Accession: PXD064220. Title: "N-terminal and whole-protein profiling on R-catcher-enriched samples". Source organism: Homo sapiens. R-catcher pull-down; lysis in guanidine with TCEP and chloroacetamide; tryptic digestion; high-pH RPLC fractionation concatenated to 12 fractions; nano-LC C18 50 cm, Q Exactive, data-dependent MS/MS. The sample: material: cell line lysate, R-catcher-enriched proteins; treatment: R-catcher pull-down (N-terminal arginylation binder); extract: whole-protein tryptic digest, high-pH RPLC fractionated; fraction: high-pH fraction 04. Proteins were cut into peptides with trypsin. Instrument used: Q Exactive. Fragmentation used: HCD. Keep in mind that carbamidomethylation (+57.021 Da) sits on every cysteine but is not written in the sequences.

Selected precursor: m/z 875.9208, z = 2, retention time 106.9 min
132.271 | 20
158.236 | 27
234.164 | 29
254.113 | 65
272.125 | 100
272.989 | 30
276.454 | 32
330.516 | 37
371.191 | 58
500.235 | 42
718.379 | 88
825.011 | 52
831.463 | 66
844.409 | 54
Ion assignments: 718.38 (y7); 831.46 (y8); 272.13 (b3); 371.19 (b4); 500.24 (b5); 254.11 (b3-H2O)
Interpretation: [+27.9949]-VSGVECM[+15.9949]IIANDATVK 0.40